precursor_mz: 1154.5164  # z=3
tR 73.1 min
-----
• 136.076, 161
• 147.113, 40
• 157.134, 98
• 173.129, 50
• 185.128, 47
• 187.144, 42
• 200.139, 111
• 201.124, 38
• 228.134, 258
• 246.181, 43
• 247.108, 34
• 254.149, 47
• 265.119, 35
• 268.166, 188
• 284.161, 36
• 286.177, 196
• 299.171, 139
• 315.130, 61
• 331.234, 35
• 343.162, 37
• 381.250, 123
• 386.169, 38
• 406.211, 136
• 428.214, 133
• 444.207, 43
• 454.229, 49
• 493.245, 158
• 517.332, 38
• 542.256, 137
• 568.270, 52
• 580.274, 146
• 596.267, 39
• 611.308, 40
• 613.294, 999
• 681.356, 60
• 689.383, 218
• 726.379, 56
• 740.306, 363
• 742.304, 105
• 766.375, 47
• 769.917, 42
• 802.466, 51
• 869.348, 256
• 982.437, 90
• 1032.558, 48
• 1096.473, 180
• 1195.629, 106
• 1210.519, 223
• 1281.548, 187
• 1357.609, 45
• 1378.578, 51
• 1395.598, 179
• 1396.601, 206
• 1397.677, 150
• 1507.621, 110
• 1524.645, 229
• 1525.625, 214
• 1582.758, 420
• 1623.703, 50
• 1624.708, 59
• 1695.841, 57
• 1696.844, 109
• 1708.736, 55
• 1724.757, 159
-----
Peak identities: 147.113: y1 +K, 246.181: y2 +V, 406.211: y3 +C(cam), 493.245: y4 +S, 580.274: y5 +S, 740.306: y6 +C(cam), 869.348: y7 +E, 982.437: y8 +L, 1096.473: y9 +N, 1210.519: y10 +N, 1281.548: y11 +A, 1395.598: y12 +N, 1524.645: y13 +E, 1623.703: y14 +V, 1724.757: y15 +T, 185.128: b2 +AL, 286.177: b3 +T, 1378.578: y12-NH3, 1507.621: y13-NH3, 268.166: b3-H2O, 381.250: b4-H2O, 611.308: b6-NH3, 681.356: b7-H2O, 157.134: a2, 173.129: int(TV-CO), 200.139: int(IN-CO), 201.124: int(TV), 228.134: int(IN), 247.108: int(TY-H2O), 265.119: int(TY), 315.130: int(ENA), 343.162: int(IND), 444.207: int(TIND), 136.076: Y immonium, 1396.601: y12 iso1, 1624.708: y14 iso1
Proposed sequence: ALTINDADDTDAGTYTVTVENANNLEC(cam)SSC(cam)VK (confidence 99%)
Mods: carbamidomethylation on C27 and carbamidomethylation on C30; Precursor mass error: +0.8 ppm; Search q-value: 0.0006; Protein match: Titin (Ttn, A2ASS6); Protein's organism: Mus musculus

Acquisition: The sample originates from Mus musculus. The protein sample was treated with trypsin for digestion. MS instrument: Q Exactive.